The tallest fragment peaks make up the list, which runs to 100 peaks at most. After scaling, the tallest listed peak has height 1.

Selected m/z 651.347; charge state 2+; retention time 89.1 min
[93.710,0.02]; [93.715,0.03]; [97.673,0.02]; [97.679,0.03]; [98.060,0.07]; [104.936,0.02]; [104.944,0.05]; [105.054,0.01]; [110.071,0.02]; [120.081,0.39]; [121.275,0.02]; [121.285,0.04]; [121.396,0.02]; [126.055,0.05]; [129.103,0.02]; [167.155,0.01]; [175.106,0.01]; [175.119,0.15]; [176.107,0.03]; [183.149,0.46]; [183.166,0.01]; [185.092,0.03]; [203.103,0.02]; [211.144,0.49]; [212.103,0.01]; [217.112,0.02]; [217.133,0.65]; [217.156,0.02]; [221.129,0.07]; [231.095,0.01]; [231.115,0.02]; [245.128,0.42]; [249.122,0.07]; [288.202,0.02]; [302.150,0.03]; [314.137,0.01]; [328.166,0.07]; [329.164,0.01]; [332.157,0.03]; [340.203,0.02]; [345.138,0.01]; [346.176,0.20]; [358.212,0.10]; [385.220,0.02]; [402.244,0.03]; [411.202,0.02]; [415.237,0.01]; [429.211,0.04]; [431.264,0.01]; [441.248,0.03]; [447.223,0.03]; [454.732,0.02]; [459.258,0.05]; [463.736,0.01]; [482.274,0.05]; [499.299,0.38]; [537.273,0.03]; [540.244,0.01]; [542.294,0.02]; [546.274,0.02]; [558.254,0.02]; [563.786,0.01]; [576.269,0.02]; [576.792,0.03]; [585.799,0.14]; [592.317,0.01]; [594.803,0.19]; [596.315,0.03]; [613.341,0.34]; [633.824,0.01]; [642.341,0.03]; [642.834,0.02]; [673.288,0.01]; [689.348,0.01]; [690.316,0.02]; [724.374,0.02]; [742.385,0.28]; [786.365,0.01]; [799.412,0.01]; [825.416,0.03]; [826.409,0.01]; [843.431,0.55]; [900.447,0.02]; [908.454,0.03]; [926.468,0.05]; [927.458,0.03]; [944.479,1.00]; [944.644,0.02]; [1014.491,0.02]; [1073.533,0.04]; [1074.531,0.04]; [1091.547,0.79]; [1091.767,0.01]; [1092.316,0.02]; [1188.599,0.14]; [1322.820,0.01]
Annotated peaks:
175.119 y1 +R
288.202 y2 +L
402.244 y3 +N
499.299 y4 +P
613.341 y5 +N
742.385 y6 +E
843.431 y7 +T
944.479 y8 +T
1091.547 y9 +F
546.274 y9^2
1188.599 y10 +P
594.803 y10^2
211.144 b2 +LP
358.212 b3 +F
459.258 b4 +T
689.348 b6 +TE
900.447 b8 +NP
1014.491 b9 +N
385.220 y3-17
482.274 y4-17
596.315 y5-17
724.374 y6-18
825.416 y7-18
826.409 y7-17
926.468 y8-18
927.458 y8-17
463.736 y8-18^2
1073.533 y9-18
1074.531 y9-17
537.273 y9-18^2
585.799 y10-18^2
340.203 b3-18
441.248 b4-18
542.294 b5-18
786.365 b7-17
183.149 a2
431.264 a4
642.341 precursor-18^2
642.834 precursor-17^2
175.106 internal-TT-28
185.092 internal-TT-18
203.103 internal-TT
212.103 internal-NP
217.133 internal-PF-28
221.129 internal-FT-28
231.095 internal-TE
231.115 internal-FT-18
245.128 internal-PF
249.122 internal-FT
328.166 internal-PFT-18
345.138 internal-TEN
346.176 internal-PFT
447.223 internal-PFTT
576.269 internal-PFTTE
120.081 F immonium
Best match: LPFTTENPNLR
P(correct): 99%
Could also be: nothing close
Chemical formula: C58H92N16O18; Matched intensity: 89%; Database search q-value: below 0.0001; From protein: G domain-containing protein (LtaPh_3551800, A0A640KTU8); Species: Leishmania tarentolae; Order not shown by the fragments: none

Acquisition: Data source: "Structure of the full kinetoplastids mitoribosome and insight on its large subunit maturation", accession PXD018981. Species listed for the study: Leishmania tarentolae and Trypanosoma cruzi cruzi. Protease used: trypsin. MS/MS on Q Exactive, fragmentation by HCD.